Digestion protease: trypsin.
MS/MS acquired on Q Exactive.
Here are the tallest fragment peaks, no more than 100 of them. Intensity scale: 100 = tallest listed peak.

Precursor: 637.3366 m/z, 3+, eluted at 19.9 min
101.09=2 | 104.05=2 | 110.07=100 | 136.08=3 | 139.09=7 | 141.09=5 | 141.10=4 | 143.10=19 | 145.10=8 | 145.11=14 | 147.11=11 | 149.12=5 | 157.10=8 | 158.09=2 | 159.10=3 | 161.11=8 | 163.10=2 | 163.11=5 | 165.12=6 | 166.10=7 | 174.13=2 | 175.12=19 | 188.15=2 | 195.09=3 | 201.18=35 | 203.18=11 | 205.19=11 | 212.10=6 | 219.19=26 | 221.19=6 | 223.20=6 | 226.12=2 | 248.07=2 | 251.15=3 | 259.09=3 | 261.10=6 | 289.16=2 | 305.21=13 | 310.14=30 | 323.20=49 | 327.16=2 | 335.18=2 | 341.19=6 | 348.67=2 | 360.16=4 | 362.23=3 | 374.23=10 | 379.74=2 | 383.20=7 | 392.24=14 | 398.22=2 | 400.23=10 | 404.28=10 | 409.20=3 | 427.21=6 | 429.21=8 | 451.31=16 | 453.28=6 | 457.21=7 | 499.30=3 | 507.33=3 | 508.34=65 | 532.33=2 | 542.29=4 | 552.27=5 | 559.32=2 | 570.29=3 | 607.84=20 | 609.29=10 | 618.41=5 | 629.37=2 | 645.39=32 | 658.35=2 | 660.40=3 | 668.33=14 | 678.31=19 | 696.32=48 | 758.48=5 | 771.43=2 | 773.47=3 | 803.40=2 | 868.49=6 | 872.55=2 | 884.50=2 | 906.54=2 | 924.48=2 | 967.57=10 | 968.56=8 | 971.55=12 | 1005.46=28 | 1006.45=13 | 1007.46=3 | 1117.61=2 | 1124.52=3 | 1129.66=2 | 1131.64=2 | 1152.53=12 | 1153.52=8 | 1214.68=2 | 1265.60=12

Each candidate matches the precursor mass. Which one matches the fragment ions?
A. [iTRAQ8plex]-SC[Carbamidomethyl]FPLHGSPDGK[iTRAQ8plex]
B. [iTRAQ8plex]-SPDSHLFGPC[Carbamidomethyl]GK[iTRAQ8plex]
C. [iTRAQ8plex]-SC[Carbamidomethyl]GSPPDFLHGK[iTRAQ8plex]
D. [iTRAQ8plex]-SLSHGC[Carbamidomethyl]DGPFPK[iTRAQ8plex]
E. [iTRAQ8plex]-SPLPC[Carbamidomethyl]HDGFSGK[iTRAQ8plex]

[iTRAQ8plex]-SC[Carbamidomethyl]GSPPDFLHGK[iTRAQ8plex] (C).

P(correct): 99%
Fragment annotation: y1 (451.31), y2 (508.34), y3 (645.39), y3 2+ (323.20), y4 (758.48), y4 2+ (379.74), y5 2+ (453.28), y7 (1117.61), y7 2+ (559.32), y8 (1214.68), y8 2+ (607.84), b1 (392.24), b2 (552.27), b3 (609.29), b4 (696.32), b7 (1005.46), b8 (1152.53), b9 (1265.60), b4-H2O (678.31), a4 (668.33), int. HG (195.09), int. LH (251.15), int. PPD (310.14), int. PDF (360.16), int. FLH (398.22), int. PPDF (457.21), int. PPDFL (570.29), imm. H (110.07), cleaved tag (305.21)